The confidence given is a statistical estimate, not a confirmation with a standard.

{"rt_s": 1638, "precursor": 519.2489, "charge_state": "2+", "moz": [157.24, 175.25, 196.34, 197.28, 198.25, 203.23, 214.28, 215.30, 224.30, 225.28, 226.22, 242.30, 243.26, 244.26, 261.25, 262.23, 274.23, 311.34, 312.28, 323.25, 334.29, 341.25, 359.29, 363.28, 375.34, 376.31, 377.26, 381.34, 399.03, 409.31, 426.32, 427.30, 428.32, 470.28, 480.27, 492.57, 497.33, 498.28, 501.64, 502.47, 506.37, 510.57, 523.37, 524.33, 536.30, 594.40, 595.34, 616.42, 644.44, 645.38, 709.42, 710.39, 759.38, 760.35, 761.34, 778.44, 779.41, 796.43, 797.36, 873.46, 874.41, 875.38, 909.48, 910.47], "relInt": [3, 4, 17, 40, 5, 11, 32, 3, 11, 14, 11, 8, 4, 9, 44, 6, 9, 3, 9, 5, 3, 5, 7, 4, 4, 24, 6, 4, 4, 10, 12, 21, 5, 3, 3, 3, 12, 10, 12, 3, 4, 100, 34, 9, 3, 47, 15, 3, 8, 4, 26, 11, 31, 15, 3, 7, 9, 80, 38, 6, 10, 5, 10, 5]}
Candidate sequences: {"QLSDAFDNK": "99%"}
Monoisotopic mass: 1036.4825 Da | Precursor error: +0.7 ppm | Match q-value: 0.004
Ion assignments: 214.28: a2 | 224.30: b2-H2O | 225.28: b2-NH3 | 242.30: b2 | 244.26: y2-NH3 | 261.25: y2 | 311.34: b3-H2O | 312.28: b3-NH3 | 359.29: y3-NH3 | 376.31: y3 | 377.26: y3 iso1 | 426.32: b4-H2O | 427.30: b4-NH3 | 428.32: b4-NH3 iso1 | 497.33: b5-H2O | 506.37: y4-NH3 | 510.57: prec-H2O++ | 523.37: y4 | 524.33: y4 iso1 | 594.40: y5 | 595.34: y5 iso1 | 644.44: b6-H2O | 709.42: y6 | 710.39: y6 iso1 | 759.38: b7-H2O | 760.35: b7-H2O iso1 | 778.44: y7-H2O | 779.41: y7-NH3 | 796.43: y7 | 797.36: y7 iso1 | 873.46: b8-H2O | 874.41: b8-NH3 | 875.38: b8-NH3 iso1 | 909.48: y8 | 910.47: y8 iso1

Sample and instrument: Sample conditions: organism: enrichment culture (Acetobacterium wieringae and Comamonas sp.); material: cells; medium: H2/bicarbonate minimal medium; treatment: no isoprene; time: 10 days. The proteins underwent trypsin digestion. MS instrument: Orbitrap Fusion Lumos | fragmentation: HCD. Expect fragment mass errors of up to 0.5 m/z.